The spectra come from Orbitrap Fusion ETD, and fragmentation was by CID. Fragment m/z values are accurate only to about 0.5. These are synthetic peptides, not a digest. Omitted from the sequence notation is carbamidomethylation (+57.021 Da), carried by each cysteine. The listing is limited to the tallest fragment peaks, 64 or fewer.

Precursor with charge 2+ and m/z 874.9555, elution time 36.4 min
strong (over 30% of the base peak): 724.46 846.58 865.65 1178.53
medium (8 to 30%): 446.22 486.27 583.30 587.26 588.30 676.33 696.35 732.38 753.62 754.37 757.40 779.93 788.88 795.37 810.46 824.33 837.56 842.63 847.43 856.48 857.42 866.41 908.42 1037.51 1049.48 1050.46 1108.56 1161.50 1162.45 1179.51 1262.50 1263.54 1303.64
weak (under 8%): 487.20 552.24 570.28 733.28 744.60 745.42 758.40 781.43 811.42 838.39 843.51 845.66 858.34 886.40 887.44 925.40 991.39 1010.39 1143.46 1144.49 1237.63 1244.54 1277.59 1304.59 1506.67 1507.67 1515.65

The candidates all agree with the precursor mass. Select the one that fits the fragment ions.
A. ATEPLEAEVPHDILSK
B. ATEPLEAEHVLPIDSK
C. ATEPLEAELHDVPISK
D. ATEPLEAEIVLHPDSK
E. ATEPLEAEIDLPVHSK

D, namely ATEPLEAEIVLHPDSK.

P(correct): 99%
Peak assignments: 446.22 -> y4; 583.30 -> y5; 676.33 -> y12(2+); 696.35 -> y6; 724.46 -> y13(2+); 779.93 -> y14-H2O(2+); 788.88 -> y14(2+); 795.37 -> y7; 865.65 -> parent-H2O(2+); 908.42 -> y8; 1037.51 -> y9; 1108.56 -> y10; 1237.63 -> y11; 1303.64 -> b12; 1304.59 -> b12 M+1; 1515.65 -> b14